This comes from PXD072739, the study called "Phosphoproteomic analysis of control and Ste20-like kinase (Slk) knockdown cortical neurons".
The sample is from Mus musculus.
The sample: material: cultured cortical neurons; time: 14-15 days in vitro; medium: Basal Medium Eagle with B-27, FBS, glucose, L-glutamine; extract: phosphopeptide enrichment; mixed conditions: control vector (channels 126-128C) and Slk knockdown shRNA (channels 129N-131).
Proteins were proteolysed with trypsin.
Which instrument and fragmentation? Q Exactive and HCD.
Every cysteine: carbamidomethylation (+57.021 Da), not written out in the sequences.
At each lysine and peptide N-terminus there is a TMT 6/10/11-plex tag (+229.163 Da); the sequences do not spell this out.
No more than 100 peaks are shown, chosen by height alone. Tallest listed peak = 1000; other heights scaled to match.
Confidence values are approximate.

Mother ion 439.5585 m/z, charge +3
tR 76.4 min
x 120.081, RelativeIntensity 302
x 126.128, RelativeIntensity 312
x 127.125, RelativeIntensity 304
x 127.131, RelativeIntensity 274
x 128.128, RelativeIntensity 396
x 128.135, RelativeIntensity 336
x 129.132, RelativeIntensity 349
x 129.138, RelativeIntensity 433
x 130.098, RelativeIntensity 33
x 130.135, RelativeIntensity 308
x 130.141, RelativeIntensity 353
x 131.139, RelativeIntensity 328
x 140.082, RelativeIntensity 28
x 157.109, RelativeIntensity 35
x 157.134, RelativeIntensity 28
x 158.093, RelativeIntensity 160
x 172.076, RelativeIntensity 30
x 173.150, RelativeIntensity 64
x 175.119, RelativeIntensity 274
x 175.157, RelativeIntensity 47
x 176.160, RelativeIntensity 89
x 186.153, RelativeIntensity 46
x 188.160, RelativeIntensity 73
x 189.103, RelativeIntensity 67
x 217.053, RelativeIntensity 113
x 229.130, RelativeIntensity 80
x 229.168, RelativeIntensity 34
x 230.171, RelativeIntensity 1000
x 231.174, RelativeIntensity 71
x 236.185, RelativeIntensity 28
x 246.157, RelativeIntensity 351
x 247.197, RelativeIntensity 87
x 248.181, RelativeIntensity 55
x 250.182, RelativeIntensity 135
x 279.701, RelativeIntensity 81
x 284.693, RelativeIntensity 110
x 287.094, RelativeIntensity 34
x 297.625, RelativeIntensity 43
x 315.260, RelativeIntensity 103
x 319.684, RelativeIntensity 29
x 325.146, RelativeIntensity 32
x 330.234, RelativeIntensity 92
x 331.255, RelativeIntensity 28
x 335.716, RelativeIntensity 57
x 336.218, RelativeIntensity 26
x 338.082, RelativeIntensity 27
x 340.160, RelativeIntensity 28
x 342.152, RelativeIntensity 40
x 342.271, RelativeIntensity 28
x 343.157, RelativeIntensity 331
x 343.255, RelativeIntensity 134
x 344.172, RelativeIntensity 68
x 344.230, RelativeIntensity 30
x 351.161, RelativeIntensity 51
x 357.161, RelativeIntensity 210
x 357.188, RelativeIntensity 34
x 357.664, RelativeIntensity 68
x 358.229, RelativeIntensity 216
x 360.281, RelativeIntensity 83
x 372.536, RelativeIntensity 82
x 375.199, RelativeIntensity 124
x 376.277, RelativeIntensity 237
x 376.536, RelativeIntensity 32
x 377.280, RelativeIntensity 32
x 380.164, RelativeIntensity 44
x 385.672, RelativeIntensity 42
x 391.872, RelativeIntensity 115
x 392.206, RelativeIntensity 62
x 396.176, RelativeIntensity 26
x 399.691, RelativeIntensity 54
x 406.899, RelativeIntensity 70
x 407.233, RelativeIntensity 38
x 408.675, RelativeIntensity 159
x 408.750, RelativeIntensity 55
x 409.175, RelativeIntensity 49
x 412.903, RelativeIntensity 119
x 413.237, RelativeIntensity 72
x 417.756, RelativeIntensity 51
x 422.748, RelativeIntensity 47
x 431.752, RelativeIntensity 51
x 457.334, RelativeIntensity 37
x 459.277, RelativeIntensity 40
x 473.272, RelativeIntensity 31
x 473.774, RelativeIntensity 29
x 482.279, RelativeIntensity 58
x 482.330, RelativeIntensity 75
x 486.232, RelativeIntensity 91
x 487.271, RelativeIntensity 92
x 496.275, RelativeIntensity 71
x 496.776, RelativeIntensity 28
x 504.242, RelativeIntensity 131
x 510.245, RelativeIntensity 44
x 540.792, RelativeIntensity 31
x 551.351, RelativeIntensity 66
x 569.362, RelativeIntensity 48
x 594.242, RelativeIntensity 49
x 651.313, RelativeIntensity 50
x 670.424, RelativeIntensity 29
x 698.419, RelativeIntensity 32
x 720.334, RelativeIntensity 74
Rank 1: IRS[+79.9663]FEEAR, probability 99%
PTMs: phosphorylation on S3
Formula: C51[13C]4H91N15[15N]O19P
Precursor error: +3.7 ppm
Intensity explained: 64%
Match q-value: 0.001
Protein match: Serine/threonine-protein phosphatase 2B catalytic subunit gamma isoform (Ppp3cc, P48455)
Position in protein: 460-467
Species: Mus musculus
Stretches of unproven order: none
Ion assignments: 120.081 = imm. F, 126.128 = reporter ion, 127.125 = reporter ion, 127.131 = reporter ion, 128.128 = reporter ion, 128.135 = reporter ion, 129.132 = reporter ion, 129.138 = reporter ion, 130.135 = reporter ion, 130.141 = reporter ion, 131.139 = reporter ion, 157.109 = y1-H2O, 158.093 = y1-NH3, 175.119 = y1, 229.130 = y2-NH3, 230.171 = tag ion, 231.174 = tag ion iso1, 246.157 = y2, 250.182 = b2++, 284.693 = b3-H3PO4++, 315.260 = a1, 343.255 = b1, 357.188 = y3-H2O, 358.229 = b4-H3PO4++, 375.199 = y3, 406.899 = parent-H3PO4+++, 407.233 = parent-H3PO4+++ iso1, 422.748 = b5-H3PO4++, 482.330 = b2-NH3, 486.232 = y4-H2O, 487.271 = b6-H3PO4++, 504.242 = y4, 651.313 = y5, 720.334 = y6-H3PO4